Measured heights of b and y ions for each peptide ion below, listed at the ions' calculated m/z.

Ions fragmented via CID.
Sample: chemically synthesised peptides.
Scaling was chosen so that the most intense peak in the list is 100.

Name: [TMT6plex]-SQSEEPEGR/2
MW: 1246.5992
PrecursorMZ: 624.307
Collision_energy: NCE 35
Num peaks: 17
229.622 1 y4(2+)
232.140 33 y2
317.202 8 b1
358.664 1 y6(2+)
361.183 2 y3
445.261 16 b2
458.236 74 y4
532.293 7 b3
587.278 29 y5
661.335 41 b4
716.321 2 y6
790.378 100 b5
803.353 8 y7
887.431 2 b6
931.412 4 y8
1016.473 48 b7
1073.495 9 b8

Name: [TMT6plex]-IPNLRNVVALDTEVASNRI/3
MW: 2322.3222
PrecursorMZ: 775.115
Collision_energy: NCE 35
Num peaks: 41
343.254 13 b1
402.246 1 y3
412.271 4 b5(2+)
469.293 3 b6(2+)
489.278 8 y4
518.827 3 b7(2+)
554.350 5 b3
559.296 2 y10(2+)
560.315 5 y5
568.361 6 b8(2+)
594.815 1 y11(2+)
603.880 8 b9(2+)
644.349 6 y12(2+)
659.383 17 y6
660.422 22 b10(2+)
667.434 4 b4
693.883 3 y13(2+)
717.935 100 b11(2+)
750.904 4 y14(2+)
788.426 3 y7
823.535 2 b5
828.955 1 y15(2+)
832.980 16 b13(2+)
882.514 10 b14(2+)
885.497 1 y16(2+)
889.474 32 y8
918.033 8 b15(2+)
937.578 1 b6
942.518 1 y17(2+)
961.549 4 b16(2+)
991.045 65 y18(2+)
1004.501 9 y9
1018.570 4 b17(2+)
1036.646 1 b7
1117.585 3 y10
1188.622 4 y11
1206.752 2 b9
1287.690 2 y12
1319.836 2 b10
1386.759 1 y13
1500.802 1 y14

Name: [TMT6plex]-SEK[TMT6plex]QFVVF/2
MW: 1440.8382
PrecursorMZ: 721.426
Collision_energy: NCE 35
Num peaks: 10
446.245 2 b2
466.284 8 b4(2+)
539.818 42 b5(2+)
589.353 100 b6(2+)
638.887 5 b7(2+)
639.350 93 y5
931.561 1 b4
996.608 3 y6
1078.630 2 b5
1177.698 2 b6

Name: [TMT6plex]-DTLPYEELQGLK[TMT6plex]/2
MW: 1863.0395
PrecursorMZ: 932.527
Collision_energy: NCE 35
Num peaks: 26
345.197 64 b1
376.276 37 y1
446.245 29 b2
458.787 70 y6(2+)
489.360 7 y2
523.308 2 y7(2+)
546.381 21 y3
559.329 51 b3
653.366 7 y9(2+)
656.382 4 b4
674.440 12 y4
760.432 5 y11(2+)
787.524 23 y5
819.445 14 b5
916.567 29 y6
948.488 11 b6
1045.609 10 y7
1077.530 17 b7
1190.614 12 b8
1208.672 8 y8
1305.725 100 y9
1318.673 17 b9
1375.694 8 b10
1418.809 12 y10
1488.778 20 b11
1519.857 12 y11

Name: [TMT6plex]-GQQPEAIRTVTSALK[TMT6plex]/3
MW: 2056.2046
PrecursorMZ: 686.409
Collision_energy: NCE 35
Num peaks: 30
287.192 7 b1
376.276 31 y1
415.250 14 b2
474.800 2 y7(2+)
489.360 20 y2
543.309 46 b3
552.851 5 y8(2+)
555.317 29 b8(2+)
560.397 19 y3
605.841 8 b9(2+)
609.393 7 y9(2+)
640.362 3 b4
644.911 100 y10(2+)
647.429 25 y4
655.375 19 b10(2+)
705.899 5 b11(2+)
709.432 2 y11(2+)
748.477 37 y5
749.415 25 b12(2+)
757.959 58 y12(2+)
769.404 44 b5
784.933 17 b13(2+)
821.988 15 y13(2+)
840.441 25 b6
841.475 34 b14(2+)
847.545 17 y6
886.017 10 y14(2+)
948.593 22 y7
953.525 17 b7
1217.778 2 y9

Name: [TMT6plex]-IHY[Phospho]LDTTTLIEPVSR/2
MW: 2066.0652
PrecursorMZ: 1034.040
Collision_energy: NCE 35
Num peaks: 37
343.254 18 b1
457.769 2 y8(2+)
458.272 62 y4
480.313 15 b2
558.817 2 y10(2+)
587.315 36 y5
616.330 1 y11(2+)
672.872 2 y12(2+)
684.344 2 b9(2+)
700.399 27 y6
723.343 16 b3
740.886 3 b10(2+)
794.387 3 y13(2+)
805.407 4 b11(2+)
813.483 21 y7
836.427 15 b4
853.934 6 b12(2+)
862.916 13 y14(2+)
903.468 5 b13(2+)
914.531 25 y8
946.984 7 b14(2+)
951.454 92 b5
1015.578 70 y9
1052.502 6 b6
1116.626 100 y10
1153.549 5 b7
1231.653 21 y11
1254.597 2 b8
1344.737 20 y12
1367.681 10 b9
1480.765 32 b10
1587.767 14 y13
1609.808 40 b11
1706.860 6 b12
1724.825 30 y14
1805.929 2 b13
1892.961 3 b14

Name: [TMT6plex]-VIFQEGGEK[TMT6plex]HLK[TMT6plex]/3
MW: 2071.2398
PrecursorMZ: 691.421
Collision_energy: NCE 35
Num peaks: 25
313.713 2 y3(2+)
329.239 26 b1
376.276 31 y1
442.323 22 b2
489.360 24 y2
492.342 46 y4(2+)
556.863 7 y5(2+)
585.374 9 y6(2+)
589.391 13 b3
613.885 81 y7(2+)
626.419 24 y3
678.406 17 y8(2+)
717.450 13 b4
723.922 20 b9(2+)
742.435 7 y9(2+)
792.451 41 b10(2+)
815.969 61 y10(2+)
846.492 26 b5
848.993 35 b11(2+)
872.512 100 y11(2+)
903.514 4 b6
960.535 20 b7
983.677 4 y4
1089.578 15 b8
1226.762 7 y7